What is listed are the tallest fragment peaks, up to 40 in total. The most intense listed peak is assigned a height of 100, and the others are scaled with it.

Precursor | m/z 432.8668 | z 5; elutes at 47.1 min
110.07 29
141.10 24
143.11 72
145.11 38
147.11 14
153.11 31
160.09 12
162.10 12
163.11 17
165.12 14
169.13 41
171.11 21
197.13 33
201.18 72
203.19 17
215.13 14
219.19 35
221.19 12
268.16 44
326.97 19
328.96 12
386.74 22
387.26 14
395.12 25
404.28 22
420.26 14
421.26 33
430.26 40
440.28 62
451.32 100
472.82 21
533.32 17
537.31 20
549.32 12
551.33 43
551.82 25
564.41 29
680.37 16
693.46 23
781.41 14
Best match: (itraq8)-VLPASELSDPGLLLK(itraq8) [0.90]
Mods: an iTRAQ 8-plex tag on the N-terminus and an iTRAQ 8-plex tag on K15
Calculated mass: 2159.3027 Da
Mass error: -2.3 ppm
Matched intensity: 15%
Bond coverage: 4 of 14
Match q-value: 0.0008
From protein: Protein SLX4IP (SLX4IP, Q5VYV7)
Residues: 333-347
Taxon: Homo sapiens
Precursor neutral mass: 2159.298 Da
Order taken from the database: L2-D9, P10-L13
Peak assignments: 451.32 y1+, 564.41 y2+, 472.82 y6++, 404.28 b1+

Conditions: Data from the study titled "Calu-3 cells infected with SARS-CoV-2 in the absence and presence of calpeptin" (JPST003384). Organism: Homo sapiens. Experimental condition: strain: Calu-3; material: cells. Proteins were proteolysed with trypsin. The instrument used was TripleTOF 5600.